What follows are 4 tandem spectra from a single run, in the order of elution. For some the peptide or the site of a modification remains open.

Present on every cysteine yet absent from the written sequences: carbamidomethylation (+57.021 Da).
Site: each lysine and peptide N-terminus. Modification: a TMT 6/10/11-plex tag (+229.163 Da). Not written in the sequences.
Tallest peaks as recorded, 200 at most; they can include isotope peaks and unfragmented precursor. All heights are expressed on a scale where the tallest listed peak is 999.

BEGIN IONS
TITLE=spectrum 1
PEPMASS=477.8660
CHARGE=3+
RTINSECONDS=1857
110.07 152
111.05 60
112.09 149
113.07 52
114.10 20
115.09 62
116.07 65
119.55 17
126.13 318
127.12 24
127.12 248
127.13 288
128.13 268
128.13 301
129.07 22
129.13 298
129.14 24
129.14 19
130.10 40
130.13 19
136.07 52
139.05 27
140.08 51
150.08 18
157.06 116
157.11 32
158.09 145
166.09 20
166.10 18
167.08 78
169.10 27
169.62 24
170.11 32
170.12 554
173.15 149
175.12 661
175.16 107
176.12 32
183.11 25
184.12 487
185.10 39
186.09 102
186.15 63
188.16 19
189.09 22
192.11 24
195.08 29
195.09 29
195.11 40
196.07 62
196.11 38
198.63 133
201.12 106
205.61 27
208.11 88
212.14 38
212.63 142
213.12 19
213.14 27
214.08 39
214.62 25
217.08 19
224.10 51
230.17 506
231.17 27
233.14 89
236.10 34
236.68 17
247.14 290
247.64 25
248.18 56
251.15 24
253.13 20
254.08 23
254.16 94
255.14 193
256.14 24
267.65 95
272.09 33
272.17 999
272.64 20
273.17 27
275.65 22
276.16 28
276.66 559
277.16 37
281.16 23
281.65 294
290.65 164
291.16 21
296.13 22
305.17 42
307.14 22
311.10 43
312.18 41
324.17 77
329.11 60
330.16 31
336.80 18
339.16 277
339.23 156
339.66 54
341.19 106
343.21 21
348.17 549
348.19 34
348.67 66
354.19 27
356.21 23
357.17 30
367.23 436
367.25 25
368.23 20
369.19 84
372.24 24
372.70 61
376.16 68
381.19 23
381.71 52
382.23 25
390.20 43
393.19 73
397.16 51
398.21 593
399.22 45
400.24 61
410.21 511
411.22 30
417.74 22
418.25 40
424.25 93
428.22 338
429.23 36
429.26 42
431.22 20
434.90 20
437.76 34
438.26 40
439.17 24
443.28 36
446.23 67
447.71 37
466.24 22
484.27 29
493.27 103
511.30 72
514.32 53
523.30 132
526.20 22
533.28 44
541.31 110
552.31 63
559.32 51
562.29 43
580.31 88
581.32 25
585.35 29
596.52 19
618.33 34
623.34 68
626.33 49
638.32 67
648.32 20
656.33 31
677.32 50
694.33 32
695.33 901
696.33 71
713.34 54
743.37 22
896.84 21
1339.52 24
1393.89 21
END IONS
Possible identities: {"HGS(+79.97)SDISS(+79.97)PR": "80%", "HGSS(+79.97)DISS(+79.97)PR": "15%"}
From protein: BUD13 homolog (BUD13, Q9BRD0)
Position in protein: 233-242
Fragment annotation (best match): imm. H at 110.07 | imm. R-NH3 at 112.09 | reporter ion at 126.13 | reporter ion at 127.12 | reporter ion at 127.12 | reporter ion at 127.13 | reporter ion at 128.13 | reporter ion at 128.13 | reporter ion at 129.13 | reporter ion at 129.14 | reporter ion at 129.14 | reporter ion at 130.13 | y1-H2O at 157.11 | y1-NH3 at 158.09 | y1 at 175.12 | y1 isotope at 176.12 | int IS-H2O at 183.11 | b1^2 at 184.12 | int IS at 201.12 | b2^2 at 212.63 | y4-H3PO4^2 at 214.62 | intact tag at 230.17 | intact tag isotope at 231.17 | b3-H3PO4^2 at 247.14 | b3-H3PO4^2 isotope at 247.64 | y2-H2O at 254.16 | y2-NH3 at 255.14 | y2 at 272.17 | y2 isotope at 273.17 | b4-H3PO4^2 at 290.65 | b4-H3PO4^2 isotope at 291.16 | b3^2 at 296.13 | a1 at 339.23 | y3-H3PO4 at 341.19 | b5-H3PO4^2 at 348.17 | b5-H3PO4^2 isotope at 348.67 | b1 at 367.23 | b1 isotope at 368.23 | b5^2 at 397.16 | b2 at 424.25 | y4-H3PO4 at 428.22 | y4-H3PO4 isotope at 429.23 | y3 at 439.17 | b3-H3PO4 at 493.27 | y4 at 526.20 | y5-H3PO4 at 541.31 | b4-H3PO4 at 580.31 | y6-H3PO4 at 656.33 | b5-H3PO4 at 695.33 | b5-H3PO4 isotope at 696.33 | y7-H3PO4 at 743.37

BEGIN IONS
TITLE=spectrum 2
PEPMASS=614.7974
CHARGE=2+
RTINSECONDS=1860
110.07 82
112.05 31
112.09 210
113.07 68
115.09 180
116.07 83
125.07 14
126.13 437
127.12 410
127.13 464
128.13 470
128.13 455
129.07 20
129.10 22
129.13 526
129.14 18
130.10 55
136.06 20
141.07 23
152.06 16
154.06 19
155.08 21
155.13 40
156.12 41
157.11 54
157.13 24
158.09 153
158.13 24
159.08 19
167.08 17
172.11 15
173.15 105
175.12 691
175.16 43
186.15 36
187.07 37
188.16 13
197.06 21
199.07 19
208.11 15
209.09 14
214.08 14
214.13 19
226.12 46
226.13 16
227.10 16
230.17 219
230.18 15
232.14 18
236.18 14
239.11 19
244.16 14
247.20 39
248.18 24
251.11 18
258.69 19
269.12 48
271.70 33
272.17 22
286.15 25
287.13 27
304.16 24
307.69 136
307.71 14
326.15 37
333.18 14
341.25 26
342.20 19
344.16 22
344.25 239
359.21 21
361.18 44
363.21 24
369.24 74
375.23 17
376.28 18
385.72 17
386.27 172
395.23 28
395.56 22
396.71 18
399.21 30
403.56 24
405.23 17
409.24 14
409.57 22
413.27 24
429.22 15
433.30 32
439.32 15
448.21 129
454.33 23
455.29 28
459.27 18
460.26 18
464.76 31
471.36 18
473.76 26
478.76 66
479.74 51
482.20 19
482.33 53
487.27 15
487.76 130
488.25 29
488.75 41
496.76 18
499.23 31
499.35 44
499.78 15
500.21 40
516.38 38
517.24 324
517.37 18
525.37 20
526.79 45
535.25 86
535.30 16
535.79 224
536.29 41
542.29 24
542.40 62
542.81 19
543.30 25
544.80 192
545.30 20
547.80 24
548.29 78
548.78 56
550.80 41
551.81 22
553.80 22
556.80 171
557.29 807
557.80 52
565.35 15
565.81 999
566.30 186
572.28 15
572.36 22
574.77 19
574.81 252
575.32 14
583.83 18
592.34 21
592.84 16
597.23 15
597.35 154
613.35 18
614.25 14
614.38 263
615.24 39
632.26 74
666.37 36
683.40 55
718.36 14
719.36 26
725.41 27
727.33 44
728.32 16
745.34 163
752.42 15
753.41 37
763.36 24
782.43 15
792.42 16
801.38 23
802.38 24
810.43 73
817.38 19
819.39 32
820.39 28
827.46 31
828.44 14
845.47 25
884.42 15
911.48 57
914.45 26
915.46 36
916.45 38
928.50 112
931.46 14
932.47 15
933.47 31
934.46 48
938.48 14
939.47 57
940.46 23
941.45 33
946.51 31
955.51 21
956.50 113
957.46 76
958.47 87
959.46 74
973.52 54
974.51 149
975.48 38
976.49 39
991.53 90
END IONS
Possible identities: {"RLDS(+79.97)SGER": "98%"}
PTMs: phosphorylation on S4
Calculated mass: 1227.5812 Da
Bonds covered: 6 of 7
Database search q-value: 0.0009
From protein: E3 ubiquitin-protein ligase HECTD1 (HECTD1, Q9ULT8)
Position in protein: 354-361
Stretches of unproven order: D3-S4
Fragment annotation: imm. R-NH3 at 112.09 | reporter ion at 126.13 | reporter ion at 127.12 | reporter ion at 127.13 | reporter ion at 128.13 | reporter ion at 128.13 | reporter ion at 129.13 | reporter ion at 129.14 | y1-H2O at 157.11 | y1-NH3 at 158.09 | y1 at 175.12 | intact tag at 230.17 | y2-H2O at 286.15 | y2-NH3 at 287.13 | y2 at 304.16 | b4-H3PO4^2 at 342.20 | y3-NH3 at 344.16 | y3 at 361.18 | b5-H3PO4^2 at 385.72 | b1 at 386.27 | y4 at 448.21 | a2 at 471.36 | b7-H3PO4^2 at 478.76 | b2-NH3 at 482.33 | b2 at 499.35 | y5-H3PO4 at 517.24 | p-H3PO4^2 at 565.81 | b3-NH3 at 597.35 | y6-H3PO4 at 632.26 | b4-H3PO4 at 683.40 | y7-H3PO4 at 745.34 | b6-H3PO4 at 827.46 | b7-H3PO4 at 956.50

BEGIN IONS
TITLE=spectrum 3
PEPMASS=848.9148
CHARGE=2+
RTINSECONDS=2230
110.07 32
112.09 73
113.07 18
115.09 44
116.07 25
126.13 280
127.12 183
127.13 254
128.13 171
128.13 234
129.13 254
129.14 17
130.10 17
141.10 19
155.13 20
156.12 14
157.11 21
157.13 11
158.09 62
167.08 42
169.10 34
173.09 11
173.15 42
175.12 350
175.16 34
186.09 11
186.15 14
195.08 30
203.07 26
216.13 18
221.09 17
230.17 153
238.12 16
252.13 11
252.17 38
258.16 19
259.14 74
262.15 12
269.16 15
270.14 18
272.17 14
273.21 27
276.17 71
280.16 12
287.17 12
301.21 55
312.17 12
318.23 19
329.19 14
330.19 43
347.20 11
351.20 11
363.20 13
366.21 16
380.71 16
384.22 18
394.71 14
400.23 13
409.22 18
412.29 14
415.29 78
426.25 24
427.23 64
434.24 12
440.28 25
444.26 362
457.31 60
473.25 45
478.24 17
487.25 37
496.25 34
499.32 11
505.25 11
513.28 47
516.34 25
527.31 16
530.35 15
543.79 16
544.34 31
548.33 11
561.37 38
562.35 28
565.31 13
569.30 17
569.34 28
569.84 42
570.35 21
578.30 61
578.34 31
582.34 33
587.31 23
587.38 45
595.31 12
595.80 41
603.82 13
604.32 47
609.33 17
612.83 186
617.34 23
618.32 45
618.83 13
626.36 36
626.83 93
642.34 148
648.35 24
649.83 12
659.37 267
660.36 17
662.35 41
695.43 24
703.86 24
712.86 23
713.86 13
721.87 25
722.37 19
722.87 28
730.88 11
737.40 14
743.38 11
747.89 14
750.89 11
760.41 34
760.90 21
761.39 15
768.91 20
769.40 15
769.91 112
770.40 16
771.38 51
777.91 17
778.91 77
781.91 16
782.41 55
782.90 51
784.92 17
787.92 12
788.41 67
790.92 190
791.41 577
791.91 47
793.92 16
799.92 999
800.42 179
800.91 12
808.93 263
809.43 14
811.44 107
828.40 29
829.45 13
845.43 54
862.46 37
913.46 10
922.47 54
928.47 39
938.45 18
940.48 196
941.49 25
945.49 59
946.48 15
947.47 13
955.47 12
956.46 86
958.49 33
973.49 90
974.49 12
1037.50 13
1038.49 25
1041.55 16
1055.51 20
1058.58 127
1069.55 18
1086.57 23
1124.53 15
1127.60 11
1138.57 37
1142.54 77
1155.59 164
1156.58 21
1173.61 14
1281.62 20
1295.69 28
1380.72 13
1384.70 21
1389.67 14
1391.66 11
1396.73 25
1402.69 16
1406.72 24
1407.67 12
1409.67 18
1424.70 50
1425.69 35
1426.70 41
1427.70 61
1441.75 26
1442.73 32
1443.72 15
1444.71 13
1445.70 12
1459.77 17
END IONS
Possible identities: {"ARSDEGQLS(+79.97)PATR": "99%"}
PTMs: phosphorylation on S9
Calculated mass: 1695.8144 Da
Bonds covered: 12 of 12
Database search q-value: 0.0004
From protein: Plectin (PLEC, Q15149)
Position in protein: 712-724
Stretches of unproven order: none
Fragment annotation: imm. R-NH3 at 112.09 | reporter ion at 126.13 | reporter ion at 127.12 | reporter ion at 127.13 | reporter ion at 128.13 | reporter ion at 128.13 | reporter ion at 129.13 | reporter ion at 129.14 | int PA-CO at 141.10 | y1-H2O at 157.11 | y1-NH3 at 158.09 | int PA at 169.10 | int AT at 173.09 | y1 at 175.12 | int GQ at 186.09 | int SD at 203.07 | intact tag at 230.17 | int PAT-H2O at 252.13 | y2-H2O at 258.16 | y2-NH3 at 259.14 | int PAT at 270.14 | a1 at 273.21 | y2 at 276.17 | b1 at 301.21 | y3-H2O at 329.19 | y3 at 347.20 | y4-H2O at 426.25 | y4-NH3 at 427.23 | b2-NH3 at 440.28 | y4 at 444.26 | b2 at 457.31 | b7-H2O^2 at 478.24 | b7^2 at 487.25 | y5-H3PO4 at 513.28 | a3 at 516.34 | b3-NH3 at 527.31 | b8^2 at 543.79 | b3 at 544.34 | b9-H3PO4^2 at 578.30 | y6-H3PO4 at 626.36 | b10-H3PO4^2 at 626.83 | b4-NH3 at 642.34 | y12-H3PO4^2 at 649.83 | b4 at 659.37 | b11-H3PO4^2 at 662.35 | a5 at 760.41 | b5-NH3 at 771.38 | b5 at 788.41 | p-H3PO4^2 at 799.92 | p-H3PO4^2 isotope at 800.42 | y8-H3PO4 at 811.44 | b6-NH3 at 828.40 | b6 at 845.43 | y9-H3PO4 at 940.48 | y9-H3PO4 isotope at 941.49 | a7 at 945.49 | b7-H2O at 955.47 | b7-NH3 at 956.46 | b7 at 973.49 | b7 isotope at 974.49 | y10-H3PO4 at 1055.51 | a8 at 1058.58 | b8-NH3 at 1069.55 | b8 at 1086.57 | y11-H3PO4 at 1142.54 | b9-H3PO4 at 1155.59

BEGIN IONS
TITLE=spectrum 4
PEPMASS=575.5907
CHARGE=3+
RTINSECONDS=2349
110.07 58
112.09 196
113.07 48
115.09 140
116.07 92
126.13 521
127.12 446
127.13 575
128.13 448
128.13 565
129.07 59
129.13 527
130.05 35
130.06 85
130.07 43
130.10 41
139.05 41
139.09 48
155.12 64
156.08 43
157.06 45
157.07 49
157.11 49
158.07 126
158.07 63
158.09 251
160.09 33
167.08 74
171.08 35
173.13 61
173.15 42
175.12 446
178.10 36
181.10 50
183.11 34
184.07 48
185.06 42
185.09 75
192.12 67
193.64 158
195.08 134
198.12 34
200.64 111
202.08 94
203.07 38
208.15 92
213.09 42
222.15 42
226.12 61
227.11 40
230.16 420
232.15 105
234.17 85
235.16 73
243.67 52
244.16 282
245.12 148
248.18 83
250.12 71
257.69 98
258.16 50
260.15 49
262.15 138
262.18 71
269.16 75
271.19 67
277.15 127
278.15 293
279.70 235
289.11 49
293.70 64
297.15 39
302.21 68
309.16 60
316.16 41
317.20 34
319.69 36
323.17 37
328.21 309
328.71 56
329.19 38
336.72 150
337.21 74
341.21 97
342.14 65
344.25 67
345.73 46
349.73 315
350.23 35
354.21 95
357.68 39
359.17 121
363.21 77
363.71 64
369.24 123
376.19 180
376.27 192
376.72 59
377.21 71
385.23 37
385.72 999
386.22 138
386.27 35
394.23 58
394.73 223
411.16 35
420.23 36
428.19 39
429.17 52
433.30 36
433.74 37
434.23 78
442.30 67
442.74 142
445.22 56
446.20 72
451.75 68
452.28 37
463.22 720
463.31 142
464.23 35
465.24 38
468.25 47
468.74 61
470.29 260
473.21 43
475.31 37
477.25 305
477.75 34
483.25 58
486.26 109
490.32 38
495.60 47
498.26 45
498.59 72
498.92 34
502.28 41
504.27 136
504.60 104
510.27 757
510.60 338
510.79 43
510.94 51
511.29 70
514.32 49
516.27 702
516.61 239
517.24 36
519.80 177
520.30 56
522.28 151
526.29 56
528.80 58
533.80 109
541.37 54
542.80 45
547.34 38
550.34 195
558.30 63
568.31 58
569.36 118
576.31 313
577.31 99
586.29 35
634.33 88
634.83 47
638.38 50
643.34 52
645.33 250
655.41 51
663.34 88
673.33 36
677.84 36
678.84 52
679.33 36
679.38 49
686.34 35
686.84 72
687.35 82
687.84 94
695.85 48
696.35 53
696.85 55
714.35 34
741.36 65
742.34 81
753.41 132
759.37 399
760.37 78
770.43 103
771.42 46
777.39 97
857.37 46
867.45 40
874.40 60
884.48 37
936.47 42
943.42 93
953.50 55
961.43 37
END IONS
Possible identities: {"RTVS(+79.97)DNS(+79.97)LSNSR": "75%", "RTVS(+79.97)DNSLS(+79.97)NSR": "20%"}
From protein: Formin-binding protein 1 (FNBP1, Q96RU3)
Position in protein: 293-304
Fragment annotation (best match): imm. R-NH3 at 112.09 | reporter ion at 126.13 | reporter ion at 127.12 | reporter ion at 127.13 | reporter ion at 128.13 | reporter ion at 128.13 | reporter ion at 129.13 | y1-H2O at 157.11 | y1-NH3 at 158.09 | y1 at 175.12 | b1^2 at 193.64 | b2-H2O^2 at 235.16 | b2^2 at 244.16 | y2-NH3 at 245.12 | y2 at 262.15 | int SNS at 289.11 | b3^2 at 293.70 | y6-H3PO4^2 at 323.17 | b4-H3PO4^2 at 328.21 | b4-H3PO4^2 isotope at 328.71 | y3-NH3 at 359.17 | y3 at 376.19 | b5-H3PO4^2 at 385.72 | b5-H3PO4^2 isotope at 386.22 | b1 at 386.27 | b6-H3PO4^2 at 442.74 | y4-H2O at 445.22 | y4-NH3 at 446.20 | y4 at 463.22 | y4 isotope at 464.23 | b2-NH3 at 470.29 | y5-H2O at 558.30 | b3-NH3 at 569.36 | y6-H3PO4 at 645.33 | b4-H3PO4 at 655.41 | y7-H3PO4 at 759.37 | y7-H3PO4 isotope at 760.37 | b5-H3PO4 at 770.43 | y8-H3PO4 at 874.40 | b6-H3PO4 at 884.48

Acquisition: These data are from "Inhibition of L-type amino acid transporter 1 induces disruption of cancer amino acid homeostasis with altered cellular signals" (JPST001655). Taxon: Homo sapiens. Experimental condition: material: biliary tract cancer cells; strain: KKU-100; time: 15 min; extract: Fe(III)-IMAC phosphopeptide enrichment. Protease used: trypsin. Instrument of acquisition: Q Exactive.